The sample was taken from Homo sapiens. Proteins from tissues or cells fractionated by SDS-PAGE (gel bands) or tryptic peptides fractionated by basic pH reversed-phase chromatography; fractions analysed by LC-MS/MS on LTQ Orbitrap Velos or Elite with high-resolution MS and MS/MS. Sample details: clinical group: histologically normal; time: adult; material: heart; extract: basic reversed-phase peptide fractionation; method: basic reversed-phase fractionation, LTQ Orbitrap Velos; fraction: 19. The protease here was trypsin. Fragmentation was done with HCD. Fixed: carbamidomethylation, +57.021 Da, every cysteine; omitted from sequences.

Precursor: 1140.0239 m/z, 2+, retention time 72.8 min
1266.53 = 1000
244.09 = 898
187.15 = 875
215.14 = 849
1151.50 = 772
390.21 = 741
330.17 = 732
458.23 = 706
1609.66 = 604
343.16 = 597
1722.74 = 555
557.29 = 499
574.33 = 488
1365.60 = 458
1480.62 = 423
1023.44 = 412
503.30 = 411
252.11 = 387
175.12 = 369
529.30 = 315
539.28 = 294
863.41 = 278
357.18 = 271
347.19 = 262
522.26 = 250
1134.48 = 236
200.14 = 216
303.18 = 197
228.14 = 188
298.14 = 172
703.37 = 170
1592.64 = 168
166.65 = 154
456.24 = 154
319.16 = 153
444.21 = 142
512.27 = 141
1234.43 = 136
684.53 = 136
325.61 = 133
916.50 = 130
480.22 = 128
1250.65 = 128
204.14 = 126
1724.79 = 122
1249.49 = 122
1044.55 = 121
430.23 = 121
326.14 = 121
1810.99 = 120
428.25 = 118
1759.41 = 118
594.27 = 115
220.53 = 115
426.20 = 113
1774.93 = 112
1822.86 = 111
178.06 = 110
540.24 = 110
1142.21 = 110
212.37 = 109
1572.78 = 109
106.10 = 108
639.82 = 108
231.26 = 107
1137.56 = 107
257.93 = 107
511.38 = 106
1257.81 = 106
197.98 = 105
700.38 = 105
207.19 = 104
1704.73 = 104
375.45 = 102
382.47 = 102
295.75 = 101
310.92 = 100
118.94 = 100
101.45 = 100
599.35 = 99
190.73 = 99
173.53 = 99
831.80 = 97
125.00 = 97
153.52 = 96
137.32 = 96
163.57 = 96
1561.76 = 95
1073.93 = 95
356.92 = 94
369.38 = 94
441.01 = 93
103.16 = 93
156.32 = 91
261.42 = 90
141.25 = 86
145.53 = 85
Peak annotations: y10 1266.53; int(DQ) 244.09; a2 187.15; b2 215.14; y9 1151.50; y3 390.21; b3 330.17; b4 458.23; y13 1609.66; int(DQV) 343.16; y14 1722.74; b5 557.29; y5 574.33; y11 1365.60; y12 1480.62; y8 1023.44; y4 503.30; y1 175.12; a5 529.30; b5-H2O 539.28; y7 863.41; int(LDQ) 357.18; y9-NH3 1134.48; int(QV-CO) 200.14; y2 303.18; int(QV) 228.14; y6 703.37; y13-NH3 1592.64; int(LDQV) 456.24; a4 430.23; y14-H2O 1704.73
Interpretation: TLDQVLEDVDQCCQ[Deamidated]ALSQR
Posterior probability: 99%
Precursor mass error: +5.6 ppm; Matched intensity: 64%; Bond coverage: 17 of 18; Protein: Metaxin-2 (MTX2, O75431); Taxon: Homo sapiens; Order not fixed by the main ion series: T1-L2